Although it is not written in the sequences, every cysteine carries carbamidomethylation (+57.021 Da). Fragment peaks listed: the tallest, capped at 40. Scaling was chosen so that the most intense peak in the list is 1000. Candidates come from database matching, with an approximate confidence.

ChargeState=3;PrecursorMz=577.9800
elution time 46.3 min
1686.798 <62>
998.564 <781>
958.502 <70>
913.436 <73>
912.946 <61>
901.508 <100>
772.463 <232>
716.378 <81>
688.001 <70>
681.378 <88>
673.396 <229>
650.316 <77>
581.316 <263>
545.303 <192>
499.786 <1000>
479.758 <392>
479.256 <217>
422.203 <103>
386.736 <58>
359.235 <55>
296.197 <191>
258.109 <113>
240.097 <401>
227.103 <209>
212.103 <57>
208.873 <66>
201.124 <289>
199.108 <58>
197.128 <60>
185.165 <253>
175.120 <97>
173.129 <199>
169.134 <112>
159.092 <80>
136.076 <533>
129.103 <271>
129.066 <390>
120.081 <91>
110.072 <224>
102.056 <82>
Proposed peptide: EQISLYPEVKGEIAR (confident)
Modified residues: none
Monoisotopic mass: 1730.9203 Da
Mass error: -1.2 ppm
Backbone bonds with an ion: 10 of 14
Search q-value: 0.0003
Protein: NADH dehydrogenase [ubiquinone] 1 alpha subcomplex assembly factor 4 (NDUFAF4, Q9P032)
Order not fixed by the main ion series: E1-Q2, S4-L5, G11-E12, I13-A14
Peak annotations:
a1 102.056
immonium Y 136.076
internal IS-28 173.129
y1 175.120
internal PE-28 199.108
internal IS 201.124
internal PE 227.103
b2-18 240.097
b2 258.109
y3 359.235
y7^2 386.736
y9^2 499.786
y5 545.303
y10^2 581.316
y6 673.396
y12^2 681.378
y7 772.463
y8 901.508
y9 998.564

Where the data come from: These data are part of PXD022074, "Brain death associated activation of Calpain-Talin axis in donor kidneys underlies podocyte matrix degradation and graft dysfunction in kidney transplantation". The sample originates from Homo sapiens. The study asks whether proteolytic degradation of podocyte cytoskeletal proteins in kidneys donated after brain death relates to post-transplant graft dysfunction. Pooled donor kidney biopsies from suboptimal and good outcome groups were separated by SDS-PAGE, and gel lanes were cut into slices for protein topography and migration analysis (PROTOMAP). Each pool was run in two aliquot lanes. Experimental condition: run type: fraction series; material: kidney cortex biopsy, pooled; fraction: gel slice 20. Proteins were subjected to digestion with trypsin. Measured on Q Exactive HF.